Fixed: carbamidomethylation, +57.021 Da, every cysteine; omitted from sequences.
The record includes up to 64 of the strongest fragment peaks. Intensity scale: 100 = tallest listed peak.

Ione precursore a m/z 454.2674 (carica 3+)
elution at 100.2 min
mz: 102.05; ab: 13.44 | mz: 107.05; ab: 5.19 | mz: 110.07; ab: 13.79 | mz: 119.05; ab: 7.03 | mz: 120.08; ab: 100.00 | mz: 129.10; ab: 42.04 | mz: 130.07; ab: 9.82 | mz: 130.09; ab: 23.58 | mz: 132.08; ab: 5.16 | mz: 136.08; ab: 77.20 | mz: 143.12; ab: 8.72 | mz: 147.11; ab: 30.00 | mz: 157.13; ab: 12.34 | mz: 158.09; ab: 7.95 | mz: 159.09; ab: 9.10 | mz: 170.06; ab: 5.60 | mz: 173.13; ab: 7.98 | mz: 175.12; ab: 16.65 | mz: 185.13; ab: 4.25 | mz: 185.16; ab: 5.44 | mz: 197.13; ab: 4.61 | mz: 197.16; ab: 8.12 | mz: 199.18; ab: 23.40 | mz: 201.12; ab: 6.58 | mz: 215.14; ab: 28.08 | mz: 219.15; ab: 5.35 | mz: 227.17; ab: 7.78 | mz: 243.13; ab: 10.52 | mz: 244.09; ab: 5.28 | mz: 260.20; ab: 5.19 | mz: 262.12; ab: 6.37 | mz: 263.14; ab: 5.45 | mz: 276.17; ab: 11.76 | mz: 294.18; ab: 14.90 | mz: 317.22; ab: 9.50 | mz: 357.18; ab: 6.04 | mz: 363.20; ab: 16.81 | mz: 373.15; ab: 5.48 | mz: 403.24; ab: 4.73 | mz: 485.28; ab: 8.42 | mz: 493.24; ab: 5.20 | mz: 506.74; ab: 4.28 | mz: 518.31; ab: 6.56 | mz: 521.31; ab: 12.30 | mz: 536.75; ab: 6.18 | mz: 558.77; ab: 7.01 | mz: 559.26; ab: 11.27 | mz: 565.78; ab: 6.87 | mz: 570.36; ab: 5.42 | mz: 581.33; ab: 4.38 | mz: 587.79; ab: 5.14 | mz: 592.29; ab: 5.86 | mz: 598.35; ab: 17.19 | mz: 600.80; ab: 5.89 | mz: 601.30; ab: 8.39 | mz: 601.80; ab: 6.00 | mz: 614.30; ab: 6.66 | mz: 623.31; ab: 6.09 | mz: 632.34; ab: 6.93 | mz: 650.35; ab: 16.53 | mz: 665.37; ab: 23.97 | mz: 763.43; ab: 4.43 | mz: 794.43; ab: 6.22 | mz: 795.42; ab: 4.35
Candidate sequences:
* KNELLIEGFGLK	0.99
PTMs: none | Chemical formula: C63H105N15O18 | Monoisotopic mass: 1359.7762 Da | Precursor error: +3.1 ppm | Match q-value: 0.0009 | From protein: DNA-directed RNA polymerase subunit (DASC09_014310, A0AAV5QHE5) | Residues: 1288-1299 | Measured neutral mass: 1359.780 Da
Peak identities:
ion	m/z
y1	147.11
y2	260.20
y3	317.22
y5	521.31
y6	650.35
y7	763.43
b4	485.28
b5	598.35
y1-H2O	129.10
y1-NH3	130.09
y6-H2O	632.34
b5-NH3	581.33
a5	570.36
internal GFG	262.12
internal NEL	357.18
immonium E	102.05
immonium F	120.08

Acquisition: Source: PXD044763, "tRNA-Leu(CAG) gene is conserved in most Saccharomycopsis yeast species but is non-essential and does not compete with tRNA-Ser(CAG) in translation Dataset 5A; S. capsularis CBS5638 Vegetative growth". The sample originates from Saccharomycopsis capsularis. Sample details: strain: CBS5638; material: cells; time: 3 days (vegetative growth); medium: YPD agar. Protein digestion was performed with trypsin. The measurements used Q Exactive as the mass spectrometer and HCD for fragmentation.